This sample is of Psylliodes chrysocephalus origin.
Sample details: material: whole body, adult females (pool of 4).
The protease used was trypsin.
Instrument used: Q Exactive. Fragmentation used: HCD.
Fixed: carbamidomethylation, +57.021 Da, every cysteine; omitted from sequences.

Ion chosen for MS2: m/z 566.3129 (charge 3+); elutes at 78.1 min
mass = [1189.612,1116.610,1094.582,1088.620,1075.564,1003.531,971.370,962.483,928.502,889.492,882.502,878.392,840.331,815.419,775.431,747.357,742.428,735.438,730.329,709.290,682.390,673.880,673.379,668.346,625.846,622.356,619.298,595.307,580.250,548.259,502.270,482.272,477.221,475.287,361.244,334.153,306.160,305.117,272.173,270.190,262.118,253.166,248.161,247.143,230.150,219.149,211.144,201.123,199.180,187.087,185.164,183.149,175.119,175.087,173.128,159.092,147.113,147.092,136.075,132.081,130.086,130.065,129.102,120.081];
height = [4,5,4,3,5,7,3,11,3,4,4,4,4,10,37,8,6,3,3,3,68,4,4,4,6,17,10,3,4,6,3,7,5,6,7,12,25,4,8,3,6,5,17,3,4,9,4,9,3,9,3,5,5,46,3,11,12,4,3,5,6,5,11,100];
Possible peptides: {"FWLRPDFIFNLTK": "confident"}
PTMs: none; Theoretical neutral mass: 1695.9137 Da; Share of listed intensity explained: 64%; Bonds covered: 11 of 12; From protein: Cytochrome P450 (PSYICH_LOCUS4892, A0A9P0CI13); Location: 238-250; Species: Psylliodes chrysocephalus; Residues whose order the peaks leave open: P5-D6
Peak assignments: 120.081 -> F immonium, 129.102 -> y1-H2O, 130.086 -> y1-NH3, 147.113 -> y1, 159.092 -> W immonium, 230.150 -> y2-H2O, 248.161 -> y2, 262.118 -> FN internal, 270.190 -> LR internal, 306.160 -> a2, 334.153 -> b2, 361.244 -> y3, 475.287 -> y4, 482.272 -> LRPD internal, 622.356 -> y5, 625.846 -> y10++, 673.379 -> y11-H2O++, 673.880 -> y11-NH3++, 682.390 -> y11++, 735.438 -> y6, 775.431 -> y12++, 815.419 -> b6, 882.502 -> y7, 962.483 -> b7, 1075.564 -> b8, 1094.582 -> y9